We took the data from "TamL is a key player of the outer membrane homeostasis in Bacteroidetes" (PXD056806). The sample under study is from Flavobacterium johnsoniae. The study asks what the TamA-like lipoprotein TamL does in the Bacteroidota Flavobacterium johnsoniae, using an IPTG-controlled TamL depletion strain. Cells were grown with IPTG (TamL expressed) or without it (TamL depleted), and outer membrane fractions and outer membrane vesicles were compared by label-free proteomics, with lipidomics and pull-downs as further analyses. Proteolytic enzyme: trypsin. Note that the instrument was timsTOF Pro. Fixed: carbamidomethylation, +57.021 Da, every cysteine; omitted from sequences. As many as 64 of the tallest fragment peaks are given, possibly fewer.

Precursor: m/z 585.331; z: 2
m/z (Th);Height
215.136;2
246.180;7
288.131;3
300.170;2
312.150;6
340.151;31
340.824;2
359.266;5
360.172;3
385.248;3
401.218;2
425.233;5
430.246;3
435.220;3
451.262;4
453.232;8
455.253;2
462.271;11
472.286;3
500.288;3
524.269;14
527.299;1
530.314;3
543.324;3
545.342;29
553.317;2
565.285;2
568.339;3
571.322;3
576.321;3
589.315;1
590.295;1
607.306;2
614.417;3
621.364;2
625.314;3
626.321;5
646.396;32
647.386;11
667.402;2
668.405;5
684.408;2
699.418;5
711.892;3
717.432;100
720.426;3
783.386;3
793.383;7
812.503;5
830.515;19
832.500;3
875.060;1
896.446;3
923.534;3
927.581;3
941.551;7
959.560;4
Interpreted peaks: 246.180 -> y2, 359.266 -> y3, 545.342 -> y4, 646.396 -> y5, 717.432 -> y6, 830.515 -> y7, 959.560 -> y8, 340.151 -> b3, 453.232 -> b4, 524.269 -> b5, 625.314 -> b6, 699.418 -> y6-H2O, 812.503 -> y7-H2O, 941.551 -> y8-H2O, 435.220 -> b4-H2O, 607.306 -> b6-H2O, 793.383 -> b7-H2O, 312.150 -> a3, 576.321 -> precursor-H2O++, 300.170 -> int WL, 401.218 -> int TWL, 500.288 -> int TWLV
Peptide call: (-18.01)-EVEIATWLVK
P(correct): 0.75
Not ruled out: other 0.25